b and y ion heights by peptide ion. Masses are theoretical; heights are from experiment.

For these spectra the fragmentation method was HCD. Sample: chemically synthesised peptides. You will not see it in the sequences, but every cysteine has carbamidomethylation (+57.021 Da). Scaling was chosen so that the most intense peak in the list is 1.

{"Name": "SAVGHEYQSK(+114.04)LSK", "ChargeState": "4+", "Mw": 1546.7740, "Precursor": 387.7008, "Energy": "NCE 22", "masses": [147.113, 159.076, 226.616, 234.145, 258.145, 295.187, 338.703, 347.229, 401.191, 402.732, 411.879, 430.886, 436.698, 452.225, 463.909, 487.588, 581.268, 589.367, 617.315, 645.826, 676.399, 695.360, 744.331, 872.390], "heights": [0.190, 0.630, 0.030, 0.440, 0.050, 0.020, 0.090, 0.360, 0.030, 0.020, 0.160, 0.140, 0.020, 0.060, 1.000, 0.190, 0.030, 0.070, 0.180, 0.260, 0.330, 0.040, 0.030, 0.040], "assignment": ["y1", "b2", "b5 2+", "y2", "b3", "y4 2+", "y5 2+", "y3", "b10 3+", "y6 2+", "y9 3+", "y10 3+", "b8 2+", "b5", "y11 3+", "y12 3+", "b6", "y4", "y9 2+", "y10 2+", "y5", "y11 2+", "b7", "b8"]}

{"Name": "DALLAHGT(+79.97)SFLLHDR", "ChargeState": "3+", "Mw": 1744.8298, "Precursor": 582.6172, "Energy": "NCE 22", "masses": [175.119, 187.071, 270.648, 290.146, 300.155, 327.190, 413.239, 427.205, 444.240, 540.289, 563.258, 621.336, 631.788, 653.373, 667.306, 723.848, 728.853, 780.390, 786.366, 1093.471, 1206.555], "heights": [0.110, 0.330, 0.100, 0.070, 0.470, 0.180, 0.200, 0.320, 0.160, 0.340, 0.110, 0.070, 0.490, 0.210, 0.900, 1.000, 0.070, 0.860, 0.080, 0.210, 0.090], "assignment": ["y1", "b2", "y4 2+", "y2", "b3", "y5 2+", "b4", "y3", "y7 2+", "y4", "y9 2+", "b6", "y10 2+", "y5", "y11 2+", "y12 2+", "b13 2+", "y13 2+", "b14 2+", "b10", "b11"]}

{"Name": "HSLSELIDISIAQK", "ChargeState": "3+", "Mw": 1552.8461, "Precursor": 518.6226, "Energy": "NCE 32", "masses": [147.113, 225.098, 275.171, 334.174, 338.182, 346.208, 390.716, 425.214, 448.230, 459.293, 504.772, 546.325, 548.288, 554.257, 640.348, 659.409, 667.341, 774.436, 780.425, 887.520, 895.452], "heights": [0.140, 0.110, 0.100, 0.040, 0.070, 0.220, 0.020, 0.050, 0.030, 0.120, 0.010, 0.570, 0.030, 0.580, 0.020, 0.270, 1.000, 0.720, 0.070, 0.090, 0.250], "assignment": ["y1", "b2", "y2", "b6 2+", "b3", "y3", "b7 2+", "b4", "b8 2+", "y4", "b9 2+", "y5", "b10 2+", "b5", "b12 2+", "y6", "b6", "y7", "b7", "y8", "b8"]}